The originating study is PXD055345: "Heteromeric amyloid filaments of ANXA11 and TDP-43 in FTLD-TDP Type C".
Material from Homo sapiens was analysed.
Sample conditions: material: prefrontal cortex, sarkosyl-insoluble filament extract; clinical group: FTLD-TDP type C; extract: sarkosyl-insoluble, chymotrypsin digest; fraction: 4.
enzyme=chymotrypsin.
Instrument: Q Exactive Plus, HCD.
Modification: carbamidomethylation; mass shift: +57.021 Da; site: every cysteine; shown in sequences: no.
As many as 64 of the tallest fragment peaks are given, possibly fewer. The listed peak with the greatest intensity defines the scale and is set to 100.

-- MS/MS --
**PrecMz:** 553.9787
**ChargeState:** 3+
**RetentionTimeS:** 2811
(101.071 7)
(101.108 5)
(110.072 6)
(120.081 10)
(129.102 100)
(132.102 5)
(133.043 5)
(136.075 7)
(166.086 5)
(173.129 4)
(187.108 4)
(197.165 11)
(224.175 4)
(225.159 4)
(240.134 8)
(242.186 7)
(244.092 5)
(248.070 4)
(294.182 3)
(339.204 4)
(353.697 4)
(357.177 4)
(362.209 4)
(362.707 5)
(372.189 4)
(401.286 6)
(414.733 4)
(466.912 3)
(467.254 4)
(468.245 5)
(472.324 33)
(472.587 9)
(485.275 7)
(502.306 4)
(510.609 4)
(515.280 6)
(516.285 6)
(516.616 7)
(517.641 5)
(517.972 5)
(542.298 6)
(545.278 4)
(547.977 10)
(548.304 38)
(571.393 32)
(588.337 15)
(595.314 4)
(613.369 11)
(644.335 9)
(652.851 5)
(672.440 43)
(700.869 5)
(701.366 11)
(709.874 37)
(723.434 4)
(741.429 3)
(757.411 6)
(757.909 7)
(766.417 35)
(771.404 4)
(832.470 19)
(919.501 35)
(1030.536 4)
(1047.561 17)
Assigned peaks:
132.102  y1 +L
401.286  y3 +RI
472.324  y4 +A
571.393  y5 +V
672.440  y6 +T
832.470  y7 +C
919.501  y8 +S
1047.561  y9 +Q
588.337  y10 2+ +K
652.851  y11 2+ +E
709.874  y12 2+ +N
766.417  y13 2+ +L
242.186  b2 +KL
485.275  b4 +NE
613.369  b5 +K
741.429  b6 +Q
414.733  b7 2+ +S
545.278  b9 2+ +CT
1030.536  y9-NH3
515.280  y9-H2O 2+
644.335  y11-NH3 2+
700.869  y12-H2O 2+
701.366  y12-NH3 2+
757.411  y13-H2O 2+
757.909  y13-NH3 2+
224.175  b2-H2O
225.159  b2-NH3
339.204  b3-NH3
468.245  b4-NH3
362.209  b6-H2O 2+
362.707  b6-NH3 2+
101.108  a1
547.977  parent-H2O 3+
548.304  parent-NH3 3+
244.092  int NE
248.070  int SC
357.177  int LNE
372.189  int NEK
101.071  Imm-Q
133.043  Imm-C(cam)
Potential peptides:
1. KLNEKQSCTVARIL (confidence 0.99)
Mass error: +0.3 ppm | Intensity explained: 67% | Backbone bonds with an ion: 12 of 13 | Protein match: 55 kDa erythrocyte membrane protein (MPP1, Q00013) | Residues: 87-100 | Protein's organism: Homo sapiens | Observed mass: 1658.914 Da | Stretches of unproven order: R12-I13